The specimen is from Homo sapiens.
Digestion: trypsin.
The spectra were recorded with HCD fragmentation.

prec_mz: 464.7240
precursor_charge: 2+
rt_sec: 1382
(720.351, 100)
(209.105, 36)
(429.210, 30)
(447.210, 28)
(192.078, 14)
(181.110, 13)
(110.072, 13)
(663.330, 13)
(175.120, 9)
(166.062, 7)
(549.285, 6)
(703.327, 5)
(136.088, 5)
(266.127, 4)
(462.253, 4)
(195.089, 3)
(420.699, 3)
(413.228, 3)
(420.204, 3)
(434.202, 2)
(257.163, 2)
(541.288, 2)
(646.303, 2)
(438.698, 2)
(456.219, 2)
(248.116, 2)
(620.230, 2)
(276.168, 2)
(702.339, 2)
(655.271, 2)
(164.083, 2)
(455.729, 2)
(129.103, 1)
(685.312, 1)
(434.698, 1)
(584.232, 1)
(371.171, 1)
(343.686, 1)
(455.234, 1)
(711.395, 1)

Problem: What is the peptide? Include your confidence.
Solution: AHGNSGMVR, confident, 99%

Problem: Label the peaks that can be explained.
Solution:
| m/z | ion |
|---|---|
| 175.120 | y1 |
| 462.253 | y4 |
| 549.285 | y5 |
| 663.330 | y6 |
| 720.351 | y7 |
| 429.210 | y8++ |
| 209.105 | b2 |
| 266.127 | b3 |
| 655.271 | b7 |
| 257.163 | y2-NH3 |
| 646.303 | y6-NH3 |
| 702.339 | y7-H2O |
| 703.327 | y7-NH3 |
| 420.204 | y8-H2O++ |
| 420.699 | y8-NH3++ |
| 248.116 | b3-H2O |
| 181.110 | a2 |
| 456.219 | prec-NH3++ |
| 195.089 | int(HG) |
| 110.072 | Imm-H |

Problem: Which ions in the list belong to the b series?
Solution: b2, b3 and b7.